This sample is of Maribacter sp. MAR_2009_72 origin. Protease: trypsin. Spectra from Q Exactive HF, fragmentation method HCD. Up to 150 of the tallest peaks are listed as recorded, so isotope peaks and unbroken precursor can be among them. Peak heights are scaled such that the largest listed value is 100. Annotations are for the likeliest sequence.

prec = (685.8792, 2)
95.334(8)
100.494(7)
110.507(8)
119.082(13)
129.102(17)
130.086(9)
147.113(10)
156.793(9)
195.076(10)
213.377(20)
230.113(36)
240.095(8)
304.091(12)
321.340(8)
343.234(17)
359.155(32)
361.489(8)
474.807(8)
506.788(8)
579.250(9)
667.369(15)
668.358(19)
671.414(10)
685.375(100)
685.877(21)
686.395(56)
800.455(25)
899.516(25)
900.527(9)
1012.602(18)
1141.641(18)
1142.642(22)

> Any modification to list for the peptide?
Modifications to report: none.

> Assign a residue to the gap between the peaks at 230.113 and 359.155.
The residue mass of glutamate (E) is 129.043, which matches the gap of 129.042.

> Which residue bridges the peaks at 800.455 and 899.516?
That is a gap of 99.061, so it matches valine (V) (residue mass 99.068).

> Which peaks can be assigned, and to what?
147.11: y_1+
343.23: y_3+
671.41: y_6+
800.46: y_7+
899.52: y_8+
1012.60: y_9+
1141.64: y_10+
230.11: b_2+
359.16: b_3+
129.10: y_1-H2O+
130.09: y_1-NH3+
685.88: parent++
1142.64: y_10+ isotope

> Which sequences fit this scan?
TQEIVEAKEPVK
How sure: confident, 99%
Other possibilities: nothing close

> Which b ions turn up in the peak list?
b2 and b3.